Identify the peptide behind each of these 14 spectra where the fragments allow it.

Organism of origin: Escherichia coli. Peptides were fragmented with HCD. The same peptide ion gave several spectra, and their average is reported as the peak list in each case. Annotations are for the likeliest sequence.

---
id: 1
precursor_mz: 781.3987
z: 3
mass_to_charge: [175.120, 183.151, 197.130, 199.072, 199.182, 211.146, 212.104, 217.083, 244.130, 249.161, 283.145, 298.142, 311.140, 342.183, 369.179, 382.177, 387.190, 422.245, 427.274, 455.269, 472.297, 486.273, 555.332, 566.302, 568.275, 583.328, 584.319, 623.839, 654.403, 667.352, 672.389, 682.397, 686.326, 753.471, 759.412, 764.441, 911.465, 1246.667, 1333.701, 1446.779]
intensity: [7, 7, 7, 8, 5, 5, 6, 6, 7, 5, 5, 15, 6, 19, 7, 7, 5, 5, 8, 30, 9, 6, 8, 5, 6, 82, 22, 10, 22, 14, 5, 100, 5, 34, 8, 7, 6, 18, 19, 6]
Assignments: [(422.245, "y3"), (672.389, "y5"), (759.412, "y6"), (1246.667, "y10"), (623.839, "y10++"), (1333.701, "y11"), (667.352, "y11++"), (1446.779, "y12"), (217.083, "b2"), (387.190, "b4"), (566.302, "y9-H2O++"), (199.072, "b2-H2O"), (298.142, "b3-H2O"), (369.179, "b4-H2O"), (568.275, "b6-H2O"), (382.177, "internal-AFY")]
Likeliest peptide: ESVAQAFYISPNYLSHLFQK
ID confidence: highly likely

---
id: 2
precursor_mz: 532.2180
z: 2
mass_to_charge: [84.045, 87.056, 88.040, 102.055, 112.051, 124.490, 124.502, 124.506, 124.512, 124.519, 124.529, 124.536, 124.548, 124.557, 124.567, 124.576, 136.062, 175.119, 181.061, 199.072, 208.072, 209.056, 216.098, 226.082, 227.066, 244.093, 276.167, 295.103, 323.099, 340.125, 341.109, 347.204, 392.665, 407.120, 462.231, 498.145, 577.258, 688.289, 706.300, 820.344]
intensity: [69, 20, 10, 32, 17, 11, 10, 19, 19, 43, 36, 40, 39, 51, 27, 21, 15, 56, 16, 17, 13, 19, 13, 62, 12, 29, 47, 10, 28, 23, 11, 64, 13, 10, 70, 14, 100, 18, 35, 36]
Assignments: [(175.119, "y1"), (276.167, "y2"), (347.204, "y3"), (462.231, "y4"), (577.258, "y5"), (706.300, "y6"), (820.344, "y7"), (244.093, "b2"), (688.289, "y6-H2O"), (226.082, "b2-H2O"), (227.066, "b2-NH3"), (340.125, "b3-H2O"), (341.109, "b3-NH3"), (102.055, "a1"), (216.098, "a2"), (84.045, "imm(E-H2O)"), (87.056, "imm(N)"), (88.040, "imm(D)")]
Likeliest peptide: ENNEDDATR
ID confidence: almost certain

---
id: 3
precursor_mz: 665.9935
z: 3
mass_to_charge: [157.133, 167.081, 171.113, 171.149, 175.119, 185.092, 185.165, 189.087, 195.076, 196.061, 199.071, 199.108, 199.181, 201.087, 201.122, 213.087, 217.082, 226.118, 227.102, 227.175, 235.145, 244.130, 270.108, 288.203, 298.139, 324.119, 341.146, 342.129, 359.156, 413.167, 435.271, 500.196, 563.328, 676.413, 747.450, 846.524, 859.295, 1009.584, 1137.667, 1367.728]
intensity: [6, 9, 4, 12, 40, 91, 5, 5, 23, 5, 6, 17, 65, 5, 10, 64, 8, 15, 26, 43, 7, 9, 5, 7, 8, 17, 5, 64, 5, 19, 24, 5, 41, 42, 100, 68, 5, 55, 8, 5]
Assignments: [(175.119, "y1"), (288.203, "y2"), (435.271, "y3"), (563.328, "y4"), (676.413, "y5"), (747.450, "y6"), (846.524, "y7"), (1009.584, "y8"), (1137.667, "y9"), (1367.728, "y11"), (213.087, "b2"), (342.129, "b3"), (413.167, "b4"), (500.196, "b5"), (859.295, "b8"), (195.076, "b2-H2O"), (324.119, "b3-H2O"), (185.092, "a2"), (171.113, "internal-VA"), (189.087, "internal-SE-CO"), (199.071, "internal-SE-H2O"), (199.108, "internal-PE-CO"), (201.087, "internal-EA"), (217.082, "internal-SE"), (227.102, "internal-PE"), (244.130, "internal-DK"), (298.139, "internal-PEA"), (359.156, "internal-N(deam)DK")]
Likeliest peptide: DPEASEN(deam)DKYVALQFLR
ID confidence: almost certain

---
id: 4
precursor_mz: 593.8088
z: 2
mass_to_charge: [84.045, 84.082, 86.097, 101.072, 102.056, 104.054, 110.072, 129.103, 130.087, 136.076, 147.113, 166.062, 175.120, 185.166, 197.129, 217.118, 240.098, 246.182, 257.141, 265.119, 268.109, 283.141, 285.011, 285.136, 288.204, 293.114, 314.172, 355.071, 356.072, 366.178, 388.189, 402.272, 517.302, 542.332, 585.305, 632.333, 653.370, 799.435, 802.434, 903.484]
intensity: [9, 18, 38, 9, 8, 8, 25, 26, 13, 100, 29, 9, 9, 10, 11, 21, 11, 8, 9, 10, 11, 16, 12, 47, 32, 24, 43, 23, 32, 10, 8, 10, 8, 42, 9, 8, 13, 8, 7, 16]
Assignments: [(147.113, "y1"), (542.332, "y5"), (799.435, "y7"), (388.189, "b3"), (129.103, "y1-H2O"), (130.087, "y1-NH3"), (653.370, "y6-NH3"), (84.045, "a1"), (197.129, "a2"), (585.305, "p-NH3++"), (283.141, "internal-PNA"), (84.082, "imm(K-NH3)"), (86.097, "imm(L/I)"), (101.072, "imm(Q)"), (102.056, "imm(E)"), (136.076, "imm(Y)")]
Likeliest peptide: E(pyro)IYEQPNAIK
ID confidence: highly likely

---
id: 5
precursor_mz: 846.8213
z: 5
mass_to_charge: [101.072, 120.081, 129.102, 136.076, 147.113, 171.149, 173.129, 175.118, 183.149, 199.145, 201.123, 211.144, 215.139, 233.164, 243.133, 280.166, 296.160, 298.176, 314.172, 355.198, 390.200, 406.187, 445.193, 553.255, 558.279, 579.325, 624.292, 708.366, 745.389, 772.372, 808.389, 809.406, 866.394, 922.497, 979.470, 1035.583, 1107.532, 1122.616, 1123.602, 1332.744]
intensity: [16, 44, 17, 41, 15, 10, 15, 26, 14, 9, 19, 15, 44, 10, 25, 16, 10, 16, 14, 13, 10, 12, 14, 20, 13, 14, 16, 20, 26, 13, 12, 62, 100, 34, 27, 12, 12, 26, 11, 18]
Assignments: [(175.118, "y1"), (406.187, "y3"), (553.255, "y4"), (624.292, "y5"), (866.394, "y8"), (979.470, "y9"), (1107.532, "y10"), (243.133, "b2"), (314.172, "b3"), (296.160, "b3-H2O"), (215.139, "a2"), (171.149, "internal-VV-CO"), (199.145, "internal-VV"), (101.072, "imm(Q)"), (120.081, "imm(F)")]
Likeliest peptide: EIAITFATAGASVVVSDIN(deam)ADAANHVVDEIQQLGGQAFAC(cam)R
ID confidence: less likely
Runners-up: EIAITFATAGASVVVSDINADAAN(deam)HVVDEIQQLGGQAFAC(cam)R (less likely)

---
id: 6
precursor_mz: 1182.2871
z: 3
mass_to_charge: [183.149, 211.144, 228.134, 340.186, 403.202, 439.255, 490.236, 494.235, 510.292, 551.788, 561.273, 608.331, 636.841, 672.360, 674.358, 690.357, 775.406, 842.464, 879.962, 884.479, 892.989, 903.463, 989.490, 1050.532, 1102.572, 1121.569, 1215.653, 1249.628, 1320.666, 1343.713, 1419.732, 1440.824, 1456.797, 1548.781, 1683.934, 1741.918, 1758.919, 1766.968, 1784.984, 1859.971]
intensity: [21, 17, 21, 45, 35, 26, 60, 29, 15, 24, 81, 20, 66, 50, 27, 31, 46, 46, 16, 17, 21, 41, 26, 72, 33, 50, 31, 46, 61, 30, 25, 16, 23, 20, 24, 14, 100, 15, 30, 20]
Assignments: [(403.202, "y4"), (490.236, "y5"), (561.273, "y6"), (674.358, "y7"), (775.406, "y8"), (903.463, "y9"), (1050.532, "y10"), (1121.569, "y11"), (494.235, "b4"), (690.357, "b6"), (989.490, "b9"), (1102.572, "b10"), (551.788, "b10++"), (1215.653, "b11"), (608.331, "b11++"), (636.841, "b12++"), (1343.713, "b13"), (672.360, "b13++"), (1456.797, "b14"), (1419.732, "y28-NH3++"), (884.479, "b17-H2O++"), (183.149, "internal-PI-CO"), (211.144, "internal-PI"), (340.186, "internal-PIE"), (439.255, "internal-PIEV"), (510.292, "internal-PIEVA")]
Likeliest peptide: DQLHPVPAMLLGALN(deam)LTPIEVAQ(deam)AFQTIASGGNR
ID confidence: highly likely

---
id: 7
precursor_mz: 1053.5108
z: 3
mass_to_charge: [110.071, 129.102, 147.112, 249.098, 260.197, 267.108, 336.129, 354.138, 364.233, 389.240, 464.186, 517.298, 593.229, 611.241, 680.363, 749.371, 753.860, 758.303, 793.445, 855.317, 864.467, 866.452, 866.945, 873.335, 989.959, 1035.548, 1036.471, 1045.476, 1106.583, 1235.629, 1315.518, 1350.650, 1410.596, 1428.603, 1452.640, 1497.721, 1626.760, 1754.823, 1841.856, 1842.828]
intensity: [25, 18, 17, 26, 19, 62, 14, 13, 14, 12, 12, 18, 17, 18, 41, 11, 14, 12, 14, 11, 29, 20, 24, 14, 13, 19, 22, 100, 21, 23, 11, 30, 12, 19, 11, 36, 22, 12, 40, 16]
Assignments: [(147.112, "y1"), (1452.640, "y12"), (129.102, "y1-H2O"), (1350.650, "b13-NH3"), (1497.721, "b27-H2O++"), (110.071, "imm(H)")]
Likeliest peptide: ELEGHNVLAHLGPEPLSDDFNGEYLHQK
ID confidence: about even

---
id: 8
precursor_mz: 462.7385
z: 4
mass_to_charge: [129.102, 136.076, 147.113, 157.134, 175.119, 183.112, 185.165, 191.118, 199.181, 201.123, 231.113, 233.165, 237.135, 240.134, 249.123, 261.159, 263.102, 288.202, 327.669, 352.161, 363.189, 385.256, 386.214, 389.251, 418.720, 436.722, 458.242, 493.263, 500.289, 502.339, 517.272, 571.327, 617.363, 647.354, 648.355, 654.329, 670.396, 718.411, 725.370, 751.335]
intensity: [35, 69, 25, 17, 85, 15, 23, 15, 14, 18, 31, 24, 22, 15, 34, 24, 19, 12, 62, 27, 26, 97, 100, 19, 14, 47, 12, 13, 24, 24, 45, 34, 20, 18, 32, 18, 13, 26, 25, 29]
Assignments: [(175.119, "y1"), (386.214, "y3"), (436.722, "y7-NH3++"), (240.134, "b2-H2O"), (458.242, "p-H2O++++"), (136.076, "imm(Y)")]
Likeliest peptide: EKVEAAMAELNYIPNR
ID confidence: about even

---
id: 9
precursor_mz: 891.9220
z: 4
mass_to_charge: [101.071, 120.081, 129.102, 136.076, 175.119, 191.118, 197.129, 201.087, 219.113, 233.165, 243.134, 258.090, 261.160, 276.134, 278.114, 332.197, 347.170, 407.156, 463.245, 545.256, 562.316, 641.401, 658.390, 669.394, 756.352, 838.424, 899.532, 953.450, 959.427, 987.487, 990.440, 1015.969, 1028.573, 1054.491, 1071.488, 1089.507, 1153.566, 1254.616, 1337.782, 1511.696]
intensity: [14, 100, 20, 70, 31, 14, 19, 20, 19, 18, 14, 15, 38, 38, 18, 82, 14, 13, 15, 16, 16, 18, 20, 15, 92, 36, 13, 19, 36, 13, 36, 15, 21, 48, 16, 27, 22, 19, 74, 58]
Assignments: [(175.119, "y1"), (463.245, "y3"), (562.316, "y4"), (838.424, "y6"), (953.450, "y7"), (1054.491, "y8"), (1153.566, "y9"), (1254.616, "y10"), (1511.696, "y12"), (756.352, "y12++"), (959.427, "y16++"), (1015.969, "y17++"), (201.087, "b2"), (990.440, "b9"), (1089.507, "b10"), (191.118, "internal-AF-CO"), (219.113, "internal-AF"), (243.134, "internal-LE"), (258.090, "internal-PC(cam)"), (276.134, "internal-FQ"), (278.114, "internal-GGY"), (347.170, "internal-AFQ"), (407.156, "internal-GGYE"), (101.071, "imm(Q)"), (120.081, "imm(F)"), (136.076, "imm(Y)")]
Likeliest peptide: EALEDADFVVVAFQIGGYEPC(cam)TVTDFEVC(cam)KR
ID confidence: highly likely

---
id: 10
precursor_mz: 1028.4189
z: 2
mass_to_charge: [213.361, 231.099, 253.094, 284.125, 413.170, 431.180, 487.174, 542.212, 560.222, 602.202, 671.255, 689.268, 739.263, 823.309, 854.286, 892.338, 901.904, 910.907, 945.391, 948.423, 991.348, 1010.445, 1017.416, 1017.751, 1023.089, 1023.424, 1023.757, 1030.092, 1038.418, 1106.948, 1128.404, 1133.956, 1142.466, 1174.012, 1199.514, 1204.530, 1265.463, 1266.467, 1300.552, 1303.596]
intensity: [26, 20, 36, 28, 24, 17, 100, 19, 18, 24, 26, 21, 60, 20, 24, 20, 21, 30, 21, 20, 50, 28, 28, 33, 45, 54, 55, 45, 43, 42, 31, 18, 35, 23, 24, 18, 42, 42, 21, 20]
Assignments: [(431.180, "b4"), (560.222, "b5"), (689.268, "b6"), (1010.445, "b9"), (1204.530, "b11"), (1303.596, "b12"), (910.907, "b17++"), (284.125, "b3-H2O"), (413.170, "b4-H2O"), (542.212, "b5-H2O"), (671.255, "b6-H2O"), (901.904, "b17-H2O++")]
Likeliest peptide: EATEEELAHGHVHGAHDH(ph)
ID confidence: highly likely

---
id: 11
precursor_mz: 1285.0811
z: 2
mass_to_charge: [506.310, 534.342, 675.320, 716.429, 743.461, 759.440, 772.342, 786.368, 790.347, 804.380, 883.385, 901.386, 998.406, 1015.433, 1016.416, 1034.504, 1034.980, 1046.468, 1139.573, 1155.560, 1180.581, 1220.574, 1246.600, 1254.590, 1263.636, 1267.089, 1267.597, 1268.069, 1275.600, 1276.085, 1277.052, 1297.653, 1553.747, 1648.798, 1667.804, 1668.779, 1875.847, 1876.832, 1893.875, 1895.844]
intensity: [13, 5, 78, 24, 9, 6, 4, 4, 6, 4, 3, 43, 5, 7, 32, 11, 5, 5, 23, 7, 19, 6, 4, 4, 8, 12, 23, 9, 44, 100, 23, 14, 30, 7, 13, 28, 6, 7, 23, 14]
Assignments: [(675.320, "y5"), (790.347, "y6"), (1046.468, "y8"), (1553.747, "y12"), (1668.779, "y13"), (1034.980, "y16++"), (1220.574, "y19++"), (786.368, "b6"), (901.386, "b7"), (1016.416, "b8"), (772.342, "y6-H2O"), (1895.844, "y15-NH3"), (883.385, "b7-H2O"), (998.406, "b8-H2O"), (1876.832, "b15-H2O"), (1276.085, "p-H2O++")]
Likeliest peptide: EELEREN(deam)N(deam)HLKEQQN(deam)GWQER
ID confidence: highly likely

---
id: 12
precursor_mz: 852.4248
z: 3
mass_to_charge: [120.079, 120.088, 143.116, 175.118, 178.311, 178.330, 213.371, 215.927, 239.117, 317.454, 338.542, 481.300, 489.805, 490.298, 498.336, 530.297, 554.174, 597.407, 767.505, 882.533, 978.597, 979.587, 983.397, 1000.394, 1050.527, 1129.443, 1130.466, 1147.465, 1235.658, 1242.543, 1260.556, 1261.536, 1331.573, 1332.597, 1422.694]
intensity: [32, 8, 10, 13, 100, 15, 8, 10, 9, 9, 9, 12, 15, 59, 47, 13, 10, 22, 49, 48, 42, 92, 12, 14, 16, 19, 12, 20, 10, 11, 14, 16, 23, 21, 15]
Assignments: [(175.118, "y1"), (498.336, "y4"), (597.407, "y5"), (767.505, "y7"), (882.533, "y8"), (979.587, "y9"), (490.298, "y9++"), (1000.394, "b9"), (1147.465, "b10"), (1260.556, "b11"), (1331.573, "b12"), (1129.443, "b10-H2O"), (1242.543, "b11-H2O"), (120.079, "imm(F)"), (1332.597, "b12 isotope")]
Likeliest peptide: EFGIN(deam)HDADFLAMNPN(deam)GLVPLLR
ID confidence: highly likely

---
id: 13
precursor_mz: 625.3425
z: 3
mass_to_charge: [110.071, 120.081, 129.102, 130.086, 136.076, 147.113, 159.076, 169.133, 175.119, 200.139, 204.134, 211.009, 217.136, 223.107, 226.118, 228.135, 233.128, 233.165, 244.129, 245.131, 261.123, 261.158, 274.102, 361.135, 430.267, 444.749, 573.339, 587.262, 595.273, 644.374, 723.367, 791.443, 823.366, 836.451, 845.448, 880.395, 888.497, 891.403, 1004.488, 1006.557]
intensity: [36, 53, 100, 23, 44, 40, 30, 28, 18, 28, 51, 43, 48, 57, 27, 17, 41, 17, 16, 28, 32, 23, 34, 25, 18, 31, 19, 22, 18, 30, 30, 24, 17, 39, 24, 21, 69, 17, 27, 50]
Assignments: [(147.113, "y1"), (204.134, "y2"), (573.339, "y6"), (644.374, "y7"), (791.443, "y8"), (888.497, "y9"), (444.749, "y9++"), (129.102, "y1-H2O"), (130.086, "y1-NH3"), (274.102, "internal-TGD"), (361.135, "internal-TGDS"), (120.081, "imm(F)")]
Likeliest peptide: DRKLLTGDSPFAANALGK
ID confidence: highly likely

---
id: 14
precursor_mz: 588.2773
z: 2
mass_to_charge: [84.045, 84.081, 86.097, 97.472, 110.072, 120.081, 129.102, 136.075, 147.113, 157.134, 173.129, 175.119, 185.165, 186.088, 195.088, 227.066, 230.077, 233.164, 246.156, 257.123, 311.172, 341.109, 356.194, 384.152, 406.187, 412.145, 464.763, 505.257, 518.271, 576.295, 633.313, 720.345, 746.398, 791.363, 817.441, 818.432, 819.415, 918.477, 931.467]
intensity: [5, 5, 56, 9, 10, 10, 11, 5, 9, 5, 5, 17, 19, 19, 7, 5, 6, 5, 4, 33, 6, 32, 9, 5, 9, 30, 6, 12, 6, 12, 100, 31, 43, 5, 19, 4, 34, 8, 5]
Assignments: [(175.119, "y1"), (246.156, "y2"), (406.187, "y3"), (505.257, "y4"), (576.295, "y5"), (633.313, "y6"), (746.398, "y7"), (817.441, "y8"), (931.467, "y9"), (227.066, "b2-H2O"), (341.109, "b3-H2O"), (412.145, "b4-H2O"), (186.088, "internal-NA"), (230.077, "internal-N(deam)N"), (356.194, "internal-NALG"), (84.045, "imm(E-H2O)"), (86.097, "imm(L/I)"), (818.432, "y8 isotope")]
Likeliest peptide: EN(deam)NALGAVC(cam)AR
ID confidence: highly likely
Runners-up: ENN(deam)ALGAVC(cam)AR (less likely)